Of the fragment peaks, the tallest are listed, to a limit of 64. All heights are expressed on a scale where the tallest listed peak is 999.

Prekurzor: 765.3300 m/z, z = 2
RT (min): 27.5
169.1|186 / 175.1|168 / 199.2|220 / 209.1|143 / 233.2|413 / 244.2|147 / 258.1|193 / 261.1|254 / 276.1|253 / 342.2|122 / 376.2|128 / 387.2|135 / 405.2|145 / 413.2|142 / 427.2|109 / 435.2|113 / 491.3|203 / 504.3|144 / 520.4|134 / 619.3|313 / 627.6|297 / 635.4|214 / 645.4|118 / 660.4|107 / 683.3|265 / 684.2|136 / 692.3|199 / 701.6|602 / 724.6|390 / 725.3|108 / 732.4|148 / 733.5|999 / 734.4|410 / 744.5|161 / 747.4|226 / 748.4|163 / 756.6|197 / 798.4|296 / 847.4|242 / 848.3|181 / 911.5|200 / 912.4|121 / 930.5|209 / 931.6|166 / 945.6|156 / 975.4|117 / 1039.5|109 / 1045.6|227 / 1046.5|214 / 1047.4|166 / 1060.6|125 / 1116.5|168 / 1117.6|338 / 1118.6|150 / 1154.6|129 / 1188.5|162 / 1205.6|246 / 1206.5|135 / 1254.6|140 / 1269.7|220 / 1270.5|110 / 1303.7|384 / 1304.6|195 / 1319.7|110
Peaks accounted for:
* 276.1 = y2 +EK
* 405.2 = y3 +E
* 683.3 = y5 +M[Oxidation]M
* 798.4 = y6 +D
* 911.5 = y7 +L
* 1039.5 = y8 +K
* 520.4 = y8++
* 1154.6 = y9 +D
* 1269.7 = y10 +D
* 635.4 = y10++
* 261.1 = b2 +M[Oxidation]L
* 376.2 = b3 +D
* 491.3 = b4 +D
* 619.3 = b5 +K
* 732.4 = b6 +L
* 847.4 = b7 +D
* 1254.6 = b10 +M[Oxidation]ME
* 258.1 = y2-H2O
* 387.2 = y3-H2O
* 233.2 = a2
* 756.6 = prec-H2O++
* 684.2 = y5 13C
* 912.4 = y7 13C
* 1270.5 = y10 13C
First choice: M[Oxidation]LDDKLDM[Oxidation]MEEK
Match confidence: 60%
Other possibilities: M[Oxidation]LDDKLDMM[Oxidation]EEK 40%
Too few site-determining ions to place the modification firmly.
Precursor neutral mass: 1528.645 Da

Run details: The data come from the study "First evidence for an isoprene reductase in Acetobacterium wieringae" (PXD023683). The peptides come from proteins digested with trypsin. Note that the data were acquired on Orbitrap Fusion Lumos with HCD fragmentation. Fragment m/z values are accurate only to about 0.5.